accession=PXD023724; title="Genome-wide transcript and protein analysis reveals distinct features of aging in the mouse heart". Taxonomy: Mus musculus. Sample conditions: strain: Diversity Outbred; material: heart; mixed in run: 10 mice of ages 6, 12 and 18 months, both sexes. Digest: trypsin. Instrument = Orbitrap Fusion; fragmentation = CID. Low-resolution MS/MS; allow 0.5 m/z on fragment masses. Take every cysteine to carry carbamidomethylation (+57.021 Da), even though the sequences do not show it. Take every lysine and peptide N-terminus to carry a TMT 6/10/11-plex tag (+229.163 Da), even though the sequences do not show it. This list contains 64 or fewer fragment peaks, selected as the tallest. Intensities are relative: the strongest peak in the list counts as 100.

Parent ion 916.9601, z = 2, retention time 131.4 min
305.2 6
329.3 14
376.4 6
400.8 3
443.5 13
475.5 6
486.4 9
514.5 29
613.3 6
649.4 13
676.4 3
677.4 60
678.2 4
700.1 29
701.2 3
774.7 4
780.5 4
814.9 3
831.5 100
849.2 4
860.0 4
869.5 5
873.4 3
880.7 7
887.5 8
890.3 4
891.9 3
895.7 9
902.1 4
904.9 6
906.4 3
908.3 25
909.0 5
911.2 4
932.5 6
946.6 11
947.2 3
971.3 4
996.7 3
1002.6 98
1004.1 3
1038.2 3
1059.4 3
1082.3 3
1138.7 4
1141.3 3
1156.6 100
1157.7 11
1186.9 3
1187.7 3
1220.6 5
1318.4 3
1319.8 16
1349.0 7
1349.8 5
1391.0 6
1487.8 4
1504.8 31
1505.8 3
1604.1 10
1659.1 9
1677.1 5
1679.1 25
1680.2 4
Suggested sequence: VNAYPLDMSQYFR
Certainty: secure, 99%
Runners-up: -
Modifications: only the fixed ones
Formula: C81[13C]4H126N19[15N]O23S
Theoretical neutral mass: 1831.9130 Da
Intensity explained: 74%
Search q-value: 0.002
Organism: Mus musculus
Precursor neutral mass: 1831.906 Da
Order not shown by the fragments: M8-S9, Y11-F12
Peaks accounted for: 613.3 y4, 831.5 y6, 946.6 y7, 1156.6 y9, 1319.8 y10, 1504.8 y12, 329.3 b1, 443.5 b2, 514.5 b3, 677.4 b4, 774.7 b5, 887.5 b6, 1002.6 b7, 1220.6 b9, 1349.0 b10, 1659.1 b12, 305.2 y2-NH3, 1138.7 y9-H2O, 1487.8 y12-NH3, 869.5 b6-H2O, 486.4 a3, 649.4 a4, 908.3 p-H2O 2+, 678.2 b4 isotope, 1157.7 y9 isotope, 1505.8 y12 isotope